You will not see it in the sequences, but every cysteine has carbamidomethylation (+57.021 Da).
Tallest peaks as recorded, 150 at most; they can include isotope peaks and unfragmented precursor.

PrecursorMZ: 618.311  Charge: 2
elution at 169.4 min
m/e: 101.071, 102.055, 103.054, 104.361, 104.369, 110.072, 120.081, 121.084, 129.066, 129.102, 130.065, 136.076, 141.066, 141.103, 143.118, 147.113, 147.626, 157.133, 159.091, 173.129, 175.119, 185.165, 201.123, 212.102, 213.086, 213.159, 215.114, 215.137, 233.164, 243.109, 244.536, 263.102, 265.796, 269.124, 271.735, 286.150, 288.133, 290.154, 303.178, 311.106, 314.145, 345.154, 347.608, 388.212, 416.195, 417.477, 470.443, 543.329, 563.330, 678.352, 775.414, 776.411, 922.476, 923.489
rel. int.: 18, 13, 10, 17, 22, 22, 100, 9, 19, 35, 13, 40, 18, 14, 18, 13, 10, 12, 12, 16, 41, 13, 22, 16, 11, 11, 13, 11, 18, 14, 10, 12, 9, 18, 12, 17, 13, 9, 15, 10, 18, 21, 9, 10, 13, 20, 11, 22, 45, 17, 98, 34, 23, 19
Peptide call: GGAGAFPDFIAGR 99%
Mods: none; Calculated mass: 1234.6095 Da; Explained intensity: 47%; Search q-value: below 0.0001; Taxon: Bordetella bronchiseptica
Matched peaks: {"175.12": "y1", "303.18": "y3", "563.33": "y5", "678.35": "y6", "775.41": "y7", "388.21": "y7++", "922.48": "y8", "243.11": "b4", "314.15": "b5", "215.11": "y2-NH3", "286.15": "y3-NH3", "101.07": "int GA-CO", "129.07": "int GA", "213.09": "int PD", "263.10": "int DF", "120.08": "imm(F)", "121.08": "imm(F) isotope", "776.41": "y7 isotope"}

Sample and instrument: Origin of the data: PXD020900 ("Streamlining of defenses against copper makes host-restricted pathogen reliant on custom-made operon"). Sample: Bordetella bronchiseptica. Experimental condition: material: cells; medium: Stainer-Scholte medium. Proteins were proteolysed with trypsin. The peptides were measured on Q Exactive.